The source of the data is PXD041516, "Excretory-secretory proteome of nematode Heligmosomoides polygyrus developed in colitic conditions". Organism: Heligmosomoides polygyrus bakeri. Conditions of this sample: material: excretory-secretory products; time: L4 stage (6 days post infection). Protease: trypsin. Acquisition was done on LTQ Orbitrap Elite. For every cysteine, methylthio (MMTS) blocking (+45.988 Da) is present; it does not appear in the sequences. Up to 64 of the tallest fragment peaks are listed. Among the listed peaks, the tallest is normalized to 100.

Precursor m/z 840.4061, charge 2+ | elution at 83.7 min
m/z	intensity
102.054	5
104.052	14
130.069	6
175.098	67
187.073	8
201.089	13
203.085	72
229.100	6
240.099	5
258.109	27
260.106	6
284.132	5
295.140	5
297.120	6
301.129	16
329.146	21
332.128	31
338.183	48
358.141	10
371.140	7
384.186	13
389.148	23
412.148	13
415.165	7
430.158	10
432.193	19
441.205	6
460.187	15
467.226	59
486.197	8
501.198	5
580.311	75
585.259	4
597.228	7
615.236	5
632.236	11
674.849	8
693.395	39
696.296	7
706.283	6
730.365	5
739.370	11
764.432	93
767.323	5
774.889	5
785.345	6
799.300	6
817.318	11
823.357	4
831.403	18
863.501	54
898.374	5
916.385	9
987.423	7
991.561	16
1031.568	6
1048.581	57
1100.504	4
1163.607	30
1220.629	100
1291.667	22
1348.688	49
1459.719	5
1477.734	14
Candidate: MAEGAGDGQVAIIEYR (prob. 0.99)
Share of listed intensity explained: 81%
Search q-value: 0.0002
Taxon: Heligmosomoides polygyrus
Stretches of unproven order: Y15-R16
Fragment annotation: immonium E = 102.054, immonium M = 104.052, internal EG = 187.073, internal AE = 201.089, b2 = 203.085, internal AEG-H2O = 240.099, internal AEG = 258.109, internal AEGA = 329.146, b3 = 332.128, y2 = 338.183, b4-H2O = 371.140, b4 = 389.148, a5 = 432.193, b5 = 460.187, y3 = 467.226, y4 = 580.311, b7 = 632.236, y13²⁺ = 674.849, y5 = 693.395, y14-H2O²⁺ = 730.365, y14²⁺ = 739.370, y6 = 764.432, y15²⁺ = 774.889, b9-H2O = 799.300, b9 = 817.318, p-H2O²⁺ = 831.403, y7 = 863.501, b10-H2O = 898.374, b10 = 916.385, b11 = 987.423, y8 = 991.561, y9 = 1048.581, b12 = 1100.504, y10 = 1163.607, y11 = 1220.629, y12 = 1291.667, y13 = 1348.688, y14-H2O = 1459.719, y14 = 1477.734